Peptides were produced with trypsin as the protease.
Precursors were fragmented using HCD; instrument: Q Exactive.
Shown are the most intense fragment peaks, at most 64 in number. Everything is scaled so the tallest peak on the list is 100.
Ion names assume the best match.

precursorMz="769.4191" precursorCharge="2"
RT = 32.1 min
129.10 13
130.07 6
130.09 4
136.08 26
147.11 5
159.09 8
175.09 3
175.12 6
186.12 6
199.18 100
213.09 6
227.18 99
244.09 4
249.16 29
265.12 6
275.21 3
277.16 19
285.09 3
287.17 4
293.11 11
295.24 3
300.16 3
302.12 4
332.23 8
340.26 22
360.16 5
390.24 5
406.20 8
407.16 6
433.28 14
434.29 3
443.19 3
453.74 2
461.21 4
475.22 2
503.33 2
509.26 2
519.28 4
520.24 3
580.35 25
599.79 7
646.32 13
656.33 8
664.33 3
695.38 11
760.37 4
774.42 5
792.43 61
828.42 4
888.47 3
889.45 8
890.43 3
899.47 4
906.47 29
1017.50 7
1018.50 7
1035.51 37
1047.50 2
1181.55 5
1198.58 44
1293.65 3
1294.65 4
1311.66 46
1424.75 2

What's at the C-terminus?
K = lysine.

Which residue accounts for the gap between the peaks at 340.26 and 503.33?
Gap 163.07: tyrosine (Y), residue mass 163.06.

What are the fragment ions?
- a2, 199.18
- b2, 227.18
- y7, 792.43
- y11, 1311.66
- y10, 1198.58
- y9, 1035.51
- y8, 906.47
- LY-28 internal, 249.16
- imm(Y), 136.08
- y5, 580.35
- b3, 340.26
- LY internal, 277.16
- y4, 433.28
- PN[Deamidated]FTGK internal, 646.32
- y1-18, 129.10
- YE internal, 293.11
- y6, 695.38
- LYE internal, 406.20
- y11^2, 656.33
- y3, 332.23
- y8-17, 889.45
- y9-18 M+1, 1018.50
- y9-18, 1017.50
- y10^2, 599.79
- YEN internal, 407.16
- PN[Deamidated] internal, 213.09
- GK internal, 186.12
- YE-28 internal, 265.12
- y1, 147.11
- y7-18, 774.42
- PN[Deamidated]F internal, 360.16
- y10-17, 1181.55
- ILY internal, 390.24
- y11-17, 1294.65
- EN internal, 244.09
- ILYE internal, 519.28
- y1-17, 130.09
- PN[Deamidated]FT internal, 461.21
- TGK internal, 287.17
- y11-18, 1293.65
- y8-18, 888.47
- y2, 275.21
- y12, 1424.75
- y8^2, 453.74
- b4, 503.33
- y9-18^2, 509.26

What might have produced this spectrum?
* IILYENPN[Deamidated]FTGKK (prob. 99%)

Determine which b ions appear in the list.
b2, b3 and b4.